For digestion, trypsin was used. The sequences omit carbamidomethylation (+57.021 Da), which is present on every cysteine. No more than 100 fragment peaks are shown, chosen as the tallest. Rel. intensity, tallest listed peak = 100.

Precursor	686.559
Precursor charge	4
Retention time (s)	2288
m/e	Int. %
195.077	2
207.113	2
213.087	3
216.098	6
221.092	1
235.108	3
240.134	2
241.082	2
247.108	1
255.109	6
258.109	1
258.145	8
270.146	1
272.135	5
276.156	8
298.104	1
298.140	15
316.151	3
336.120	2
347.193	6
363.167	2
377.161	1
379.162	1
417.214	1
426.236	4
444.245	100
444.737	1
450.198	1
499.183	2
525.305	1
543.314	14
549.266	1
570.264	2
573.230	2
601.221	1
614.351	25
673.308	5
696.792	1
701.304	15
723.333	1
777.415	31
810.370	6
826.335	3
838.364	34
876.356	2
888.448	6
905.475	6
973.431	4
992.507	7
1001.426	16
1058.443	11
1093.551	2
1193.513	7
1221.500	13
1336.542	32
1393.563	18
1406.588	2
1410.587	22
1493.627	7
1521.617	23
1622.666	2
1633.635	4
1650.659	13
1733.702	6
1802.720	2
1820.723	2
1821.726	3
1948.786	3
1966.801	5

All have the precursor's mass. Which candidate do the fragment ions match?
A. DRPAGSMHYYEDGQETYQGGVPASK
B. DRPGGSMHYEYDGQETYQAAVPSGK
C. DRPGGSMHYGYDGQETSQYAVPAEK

Final answer: C, DRPGGSMHYGYDGQETSQYAVPAEK. Compare the matched b and y ions: 1 for A, 5 for B and 22 for C.

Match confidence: 99%
Fragment annotation:
| m/z | ion |
|---|---|
| 444.245 | y4 |
| 838.364 | b8 |
| 1336.542 | b12 |
| 777.415 | y7 |
| 614.351 | y6 |
| 1521.617 | b14 |
| 1393.563 | b13 |
| 1001.426 | b9 |
| 298.140 | internal PAE |
| 701.304 | b7 |
| 543.314 | y5 |
| 1221.500 | b11 |
| 1650.659 | b15 |
| 1058.443 | b10 |
| 276.156 | y2 |
| 258.145 | y2-H2O |
| 1193.513 | a11 |
| 992.507 | y9 |
| 1493.627 | a14 |
| 810.370 | a8 |
| 888.448 | y8-NH3 |
| 1733.702 | b16-H2O |
| 255.109 | b2-NH3 |
| 905.475 | y8 |
| 216.098 | internal SQ |
| 347.193 | y3 |
| 272.135 | b2 |
| 1966.801 | b18 |
| 673.308 | a7 |
| 973.431 | a9 |
| 426.236 | y4-H2O |
| 1633.635 | b15-NH3 |
| 1948.786 | b18-H2O |
| 235.108 | internal YA |
| 1821.726 | b17-NH3 |
| 499.183 | internal YGYD |
| 570.264 | b6 |
| 1622.666 | a15 |
| 1093.551 | y10 |
| 336.120 | internal GYD |
| 207.113 | internal YA-CO |
| 363.167 | internal QYA |
| 876.356 | b16²⁺ |
| 1820.723 | b17-H2O |
| 258.109 | internal QE |
| 379.162 | internal SQY |
| 450.198 | internal SQYA |
| 221.092 | internal YG |
| 525.305 | y5-H2O |